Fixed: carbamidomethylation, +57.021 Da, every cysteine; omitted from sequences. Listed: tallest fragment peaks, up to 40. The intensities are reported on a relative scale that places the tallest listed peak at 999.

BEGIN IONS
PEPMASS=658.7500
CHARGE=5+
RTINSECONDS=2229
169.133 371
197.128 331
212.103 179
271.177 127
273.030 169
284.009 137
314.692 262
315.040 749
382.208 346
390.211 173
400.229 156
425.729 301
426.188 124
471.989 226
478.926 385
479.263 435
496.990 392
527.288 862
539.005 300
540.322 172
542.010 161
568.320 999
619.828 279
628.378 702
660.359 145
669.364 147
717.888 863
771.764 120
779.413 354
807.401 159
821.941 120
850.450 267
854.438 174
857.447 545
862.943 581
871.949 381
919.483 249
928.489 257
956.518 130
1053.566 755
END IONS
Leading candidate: AARPTAPNAQTPSHLGATLPVGQPVGGDPEVRK, fairly confident
Formula: C142H233N45O45
Explained intensity: 77%
Backbone bonds with an ion: 11 of 32
Neutral mass: 3288.714 Da
Order not fixed by the main ion series: A1-A6, P7-N8, Q10-T18, G22-Q23, G26-D28, P29-K33
Ion assignments: internal-PV-CO = 169.13; internal-PV = 197.13; internal-PN = 212.10; y5++ = 314.69; internal-PVGQ = 382.21; b8++ = 390.21; b9++ = 425.73; y14+++ = 478.93; internal-PVGQP = 479.26; y10++ = 527.29; a6 = 540.32; b6 = 568.32; y12++ = 619.83; y5 = 628.38; y13-H2O++ = 660.36; y13++ = 669.36; y14++ = 717.89; b8 = 779.41; b9 = 850.45; y8 = 857.45; b18-H2O++ = 862.94; b18++ = 871.95; b19-H2O++ = 919.48; b19++ = 928.49; y9 = 956.52; y10 = 1053.57

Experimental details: Organism(s): Homo sapiens. Fragmentation technique: HCD.